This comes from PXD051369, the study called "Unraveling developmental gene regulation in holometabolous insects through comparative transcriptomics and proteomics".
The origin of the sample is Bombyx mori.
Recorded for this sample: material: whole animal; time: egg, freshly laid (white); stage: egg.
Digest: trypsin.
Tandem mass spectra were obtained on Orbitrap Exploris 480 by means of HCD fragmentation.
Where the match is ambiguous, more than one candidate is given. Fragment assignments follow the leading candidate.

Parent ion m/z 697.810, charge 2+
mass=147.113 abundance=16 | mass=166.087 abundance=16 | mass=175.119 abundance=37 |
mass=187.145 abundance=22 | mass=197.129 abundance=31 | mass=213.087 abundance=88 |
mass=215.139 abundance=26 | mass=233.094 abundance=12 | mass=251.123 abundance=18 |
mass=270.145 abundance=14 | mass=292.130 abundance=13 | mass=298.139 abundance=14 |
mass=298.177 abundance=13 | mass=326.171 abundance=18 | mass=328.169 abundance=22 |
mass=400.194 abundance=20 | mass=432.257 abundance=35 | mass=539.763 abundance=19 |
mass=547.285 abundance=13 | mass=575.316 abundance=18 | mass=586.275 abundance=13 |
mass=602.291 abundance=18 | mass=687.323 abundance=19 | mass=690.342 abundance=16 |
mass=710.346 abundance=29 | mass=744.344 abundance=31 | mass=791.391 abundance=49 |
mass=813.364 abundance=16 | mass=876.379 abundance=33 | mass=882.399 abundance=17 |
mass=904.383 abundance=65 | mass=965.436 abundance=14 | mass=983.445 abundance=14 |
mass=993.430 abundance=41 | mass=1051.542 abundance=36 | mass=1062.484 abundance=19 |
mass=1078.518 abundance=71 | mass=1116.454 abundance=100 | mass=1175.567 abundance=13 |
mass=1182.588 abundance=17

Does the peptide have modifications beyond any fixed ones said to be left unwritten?
Yes. To be listed: carbamidomethylation on C7.

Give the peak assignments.
166.087 y1 +F, 400.194 b3 +RQD, 586.275 b4 +W, 687.323 b5 +T, 744.344 b6 +G, 904.383 b7 +C(cam), 1116.454 b9 +PD, 876.379 a7, 326.171 PDI internal

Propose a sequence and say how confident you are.
RQDWTGC(cam)PDIF (confidence 0.99)

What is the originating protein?
PH domain-containing protein (A0A8R2QYH7), residues 766 to 776 (not unique: other genes encoding it, 1).